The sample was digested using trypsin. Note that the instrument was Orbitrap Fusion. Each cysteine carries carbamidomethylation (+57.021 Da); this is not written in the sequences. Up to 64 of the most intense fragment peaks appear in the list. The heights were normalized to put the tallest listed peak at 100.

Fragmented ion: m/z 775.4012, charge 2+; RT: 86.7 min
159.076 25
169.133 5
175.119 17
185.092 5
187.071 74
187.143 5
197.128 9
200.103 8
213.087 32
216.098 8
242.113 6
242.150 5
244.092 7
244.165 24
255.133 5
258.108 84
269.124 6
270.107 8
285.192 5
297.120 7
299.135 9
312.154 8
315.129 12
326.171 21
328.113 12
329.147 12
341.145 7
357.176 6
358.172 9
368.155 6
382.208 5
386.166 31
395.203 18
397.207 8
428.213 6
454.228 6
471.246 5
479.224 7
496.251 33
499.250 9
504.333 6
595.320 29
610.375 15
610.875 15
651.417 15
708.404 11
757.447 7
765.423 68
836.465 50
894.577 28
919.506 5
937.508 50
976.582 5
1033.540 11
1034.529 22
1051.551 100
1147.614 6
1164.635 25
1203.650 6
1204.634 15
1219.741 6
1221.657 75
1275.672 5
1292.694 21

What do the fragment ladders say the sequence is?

From precursor m/z 775.4012 and charge 2+, the neutral mass comes to 1548.788 Da.

y ions: C-terminus first, starting mass water plus a proton (19.018):
y1 175.119: +156.101 = R
y3 395.203: +220.084 = a gap that fits G + Y (order open)
y4 496.251: +101.048 = T
y5 595.320: +99.069 = V
y6 708.404: +113.084 = L/I
y7 765.423: +57.019 = G
y8 836.465: +71.042 = A
y9 937.508: +101.043 = T
y10 1051.551: +114.043 = N
y11 1164.635: +113.084 = L/I
y12 1221.657: +57.022 = G
y13 1292.694: +71.037 = A
Final y -> MH+: 257.10 = a gap that fits A + W, or C(+57.02) + P, or E + Q (order open)

In the b series, reading runs from the N-terminus and begins at a proton (1.007):
b ion 187.071: +186.064 = a gap that fits W, or A + D, or E + G (order open)
b ion 258.108: +71.037 = A
b ion 329.147: +71.039 = A
b ion 386.166: +57.019 = G
b ion 499.250: +113.084 = L/I

Result: <gap 186.064>AAGLNTAGLVT<gap 220.084>R, incomplete where a mass is shown. L stands for leucine or isoleucine, which have the same mass.

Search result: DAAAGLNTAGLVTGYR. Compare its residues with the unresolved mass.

Gap 186.064 -> DA (186.064)
Gap 220.084 -> GY (220.085)
Its calculated mass is 1548.790 Da, and the precursor gives 1548.788.

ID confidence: confident, 99%
Explained peaks: 159.076 [a(2)] | 175.119 [y(1)] | 187.071 [b(2)] | 200.103 [internal AAG] | 216.098 [internal NT] | 242.150 [internal AGL] | 258.108 [b(3)] | 329.147 [b(4)] | 358.172 [a(5)] | 368.155 [b(5)-H2O] | 386.166 [b(5)] | 395.203 [y(3)] | 479.224 [y(4)-NH3] | 496.251 [y(4)] | 499.250 [b(6)] | 595.320 [y(5)] | 708.404 [y(6)] | 765.423 [y(7)] | 836.465 [y(8)] | 919.506 [y(9)-H2O] | 937.508 [y(9)] | 1033.540 [y(10)-H2O] | 1034.529 [y(10)-NH3] | 1051.551 [y(10)] | 1147.614 [y(11)-NH3] | 1164.635 [y(11)] | 1203.650 [y(12)-H2O] | 1204.634 [y(12)-NH3] | 1221.657 [y(12)] | 1275.672 [y(13)-NH3] | 1292.694 [y(13)]